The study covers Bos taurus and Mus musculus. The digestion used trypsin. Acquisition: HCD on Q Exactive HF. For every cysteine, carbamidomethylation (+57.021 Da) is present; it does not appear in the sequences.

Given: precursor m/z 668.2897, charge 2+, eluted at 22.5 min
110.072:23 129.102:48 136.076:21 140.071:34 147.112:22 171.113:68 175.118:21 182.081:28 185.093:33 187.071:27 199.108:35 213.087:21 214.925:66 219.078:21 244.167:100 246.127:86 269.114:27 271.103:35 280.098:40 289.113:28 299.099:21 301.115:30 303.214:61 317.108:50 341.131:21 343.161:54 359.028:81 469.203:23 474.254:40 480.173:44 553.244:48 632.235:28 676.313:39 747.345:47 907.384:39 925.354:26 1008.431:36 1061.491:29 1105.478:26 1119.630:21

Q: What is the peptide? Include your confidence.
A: ETPTCASDTEPK, firm

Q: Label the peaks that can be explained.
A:
129.10  y1-H2O
147.11  y1
213.09  b2-H2O
244.17  y2
474.25  y4
553.24  y10^2
632.24  PTCASD internal
676.31  y6
747.35  y7
907.38  y8
1008.43  y9
1105.48  y10

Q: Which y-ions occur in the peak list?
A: y1, y2, y4, y6, y7, y8, y9 and y10.

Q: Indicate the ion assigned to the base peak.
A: m/z 244.167 is due to y2, that is, the last 2 residues (PK), charge 1+.

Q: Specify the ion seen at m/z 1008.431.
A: The signal at m/z 1008.431 is annotated y9: the last 9 residues (TCASDTEPK), charge 1+.